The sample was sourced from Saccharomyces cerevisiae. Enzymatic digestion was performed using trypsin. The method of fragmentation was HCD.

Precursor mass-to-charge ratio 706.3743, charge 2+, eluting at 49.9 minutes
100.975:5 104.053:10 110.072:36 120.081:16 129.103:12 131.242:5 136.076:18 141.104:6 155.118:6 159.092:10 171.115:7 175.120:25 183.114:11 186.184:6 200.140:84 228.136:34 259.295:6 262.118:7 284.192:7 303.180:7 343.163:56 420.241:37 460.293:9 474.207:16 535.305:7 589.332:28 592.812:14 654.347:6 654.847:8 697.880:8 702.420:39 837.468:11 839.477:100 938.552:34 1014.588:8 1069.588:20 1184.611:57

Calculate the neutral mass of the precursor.
First m/z − 1.00728, then × 2: 1410.734 Da.

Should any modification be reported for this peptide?
Negative.

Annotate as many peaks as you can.
ion	m/z
y1 +R	175.120
y4 +SVV	460.293
y5 +E	589.332
y6 +L	702.420
y7 +H	839.477
y7(2+)	420.241
y8 +V	938.552
y9 +M	1069.588
y9(2+)	535.305
y10 +D	1184.611
y10(2+)	592.812
b2 +NI	228.136
b3 +D	343.163
b4 +M	474.207
a2	200.140
immonium M	104.053
immonium H	110.072

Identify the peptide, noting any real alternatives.
- NIDMVHLESVVR, secure

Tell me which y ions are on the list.
y1, y4, y5, y6, y7, y8, y9 and y10.